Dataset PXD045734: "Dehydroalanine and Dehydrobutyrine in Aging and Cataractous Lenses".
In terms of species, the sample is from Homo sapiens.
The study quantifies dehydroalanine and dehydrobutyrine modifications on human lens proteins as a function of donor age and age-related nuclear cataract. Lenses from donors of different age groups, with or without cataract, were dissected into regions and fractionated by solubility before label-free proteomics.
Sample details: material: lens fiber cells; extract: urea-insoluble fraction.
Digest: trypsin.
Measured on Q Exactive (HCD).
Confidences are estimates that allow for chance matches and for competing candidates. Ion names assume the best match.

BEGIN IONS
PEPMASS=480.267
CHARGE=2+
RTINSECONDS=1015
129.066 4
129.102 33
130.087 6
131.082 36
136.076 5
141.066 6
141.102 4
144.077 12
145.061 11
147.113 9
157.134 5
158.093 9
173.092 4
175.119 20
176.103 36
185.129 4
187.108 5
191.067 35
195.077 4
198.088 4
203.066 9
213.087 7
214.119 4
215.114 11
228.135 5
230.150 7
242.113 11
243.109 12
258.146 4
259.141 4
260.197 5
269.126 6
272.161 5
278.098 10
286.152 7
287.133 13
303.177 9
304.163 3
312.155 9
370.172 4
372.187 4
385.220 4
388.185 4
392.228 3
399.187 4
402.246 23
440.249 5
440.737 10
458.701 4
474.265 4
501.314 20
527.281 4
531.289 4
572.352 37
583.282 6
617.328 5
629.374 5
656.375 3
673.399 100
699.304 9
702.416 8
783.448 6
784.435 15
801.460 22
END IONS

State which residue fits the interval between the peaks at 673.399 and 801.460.
A residue mass of 128.059, that of glutamine (Q), matches the observed gap of 128.061.

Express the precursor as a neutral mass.
The neutral mass is 958.519 Da, from (m/z − 1.00728) × 2.

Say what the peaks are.
  175.119 y1 +R
  303.177 y2 +Q
  402.246 y3 +V
  501.314 y4 +V
  572.352 y5 +A
  673.399 y6 +T
  801.460 y7 +Q
  287.133 b2 +[Carbamidomethyl]-TQ
  388.185 b3 +T
  158.093 y1-NH3
  286.152 y2-NH3
  385.220 y3-NH3
  656.375 y6-NH3
  783.448 y7-H2O
  784.435 y7-NH3
  392.228 y7-H2O++
  269.126 b2-H2O
  370.172 b3-H2O
  131.082 a1
  259.141 a2
  173.092 internal TA
  228.135 internal VQ
  272.161 internal TAV

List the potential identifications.
1. [Carbamidomethyl]-TQTAVVQR (prob. 0.85)
2. another sequence or form (prob. 0.15)

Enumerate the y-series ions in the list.
y1, y2, y3, y4, y5, y6 and y7.

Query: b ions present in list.
b2 and b3.